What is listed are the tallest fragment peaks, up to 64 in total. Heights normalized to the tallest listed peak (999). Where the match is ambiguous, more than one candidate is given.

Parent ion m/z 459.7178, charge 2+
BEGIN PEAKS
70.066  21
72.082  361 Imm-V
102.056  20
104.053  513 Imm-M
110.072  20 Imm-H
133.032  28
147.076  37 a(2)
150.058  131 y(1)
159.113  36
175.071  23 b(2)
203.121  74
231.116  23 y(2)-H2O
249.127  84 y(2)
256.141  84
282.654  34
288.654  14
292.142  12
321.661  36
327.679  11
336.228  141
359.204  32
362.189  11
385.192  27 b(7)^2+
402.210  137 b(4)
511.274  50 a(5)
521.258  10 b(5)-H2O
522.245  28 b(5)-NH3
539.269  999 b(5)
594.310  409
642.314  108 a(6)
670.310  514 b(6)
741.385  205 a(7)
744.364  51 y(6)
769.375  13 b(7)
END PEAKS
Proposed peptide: SSARHMVM
Certainty: 99%
Mods: none | Monoisotopic mass: 917.4211 Da | Intensity explained: 78% | Cleavages seen: 5 of 7 | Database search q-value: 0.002 | Protein match: Poly(U)-binding-splicing factor PUF60 (PUF60, Q9UHX1) | Position in protein: 445-452 | Taxon: Homo sapiens | Precursor neutral mass: 917.421 Da

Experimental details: Sampled organism(s): Homo sapiens. Experimental condition: material: ovarian tumor tissue; clinical group: high-grade serous ovarian carcinoma; extract: MHC class I immunoprecipitated peptides (W6/32). Peptides analyzed as is, no protease digest. These spectra were measured on Q Exactive HF.